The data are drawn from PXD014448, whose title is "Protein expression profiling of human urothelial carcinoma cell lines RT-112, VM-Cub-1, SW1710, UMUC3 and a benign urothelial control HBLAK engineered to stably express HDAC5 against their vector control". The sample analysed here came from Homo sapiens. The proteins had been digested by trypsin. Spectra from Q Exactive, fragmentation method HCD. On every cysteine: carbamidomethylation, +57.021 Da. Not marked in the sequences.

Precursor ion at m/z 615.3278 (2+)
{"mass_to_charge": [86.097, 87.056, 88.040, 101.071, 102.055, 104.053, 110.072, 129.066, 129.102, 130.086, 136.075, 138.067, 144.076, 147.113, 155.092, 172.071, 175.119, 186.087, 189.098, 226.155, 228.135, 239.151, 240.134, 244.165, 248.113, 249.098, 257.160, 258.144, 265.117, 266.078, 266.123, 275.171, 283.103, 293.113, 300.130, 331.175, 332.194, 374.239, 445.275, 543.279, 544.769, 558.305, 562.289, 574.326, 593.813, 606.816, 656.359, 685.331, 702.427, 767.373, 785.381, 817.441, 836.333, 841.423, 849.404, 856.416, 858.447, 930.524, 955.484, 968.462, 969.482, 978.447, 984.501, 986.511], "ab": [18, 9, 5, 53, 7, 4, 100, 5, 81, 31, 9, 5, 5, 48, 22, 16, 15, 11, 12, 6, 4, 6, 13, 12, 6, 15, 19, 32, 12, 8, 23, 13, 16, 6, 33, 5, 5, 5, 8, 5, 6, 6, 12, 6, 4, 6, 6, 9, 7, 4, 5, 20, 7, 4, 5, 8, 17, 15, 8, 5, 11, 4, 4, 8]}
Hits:
- NGQIDKEAVQK	99%
Modified residues: none | Theoretical neutral mass: 1228.6412 Da | Precursor mass error: -0.1 ppm | Bonds covered: 8 of 10 | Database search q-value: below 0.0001 | Organism: Homo sapiens | Neutral mass: 1228.641 Da
Ion assignments: y1-H2O 129.102, immonium Q 101.071, y1 147.113, b3 300.130, y2-NH3 258.144, y1-NH3 130.086, y7 817.441, y2-H2O 257.160, immonium L/I 86.097, b3-NH3 283.103, b2 172.071, y8 930.524, y2 275.171, a1 87.056, b8 856.416, y4 445.275, b9 955.484, immonium E 102.055, p-NH3 2+ 606.816, y10 2+ 558.305, immonium D 88.040, b7 785.381, y3 374.239, a2 144.076, b7-H2O 767.373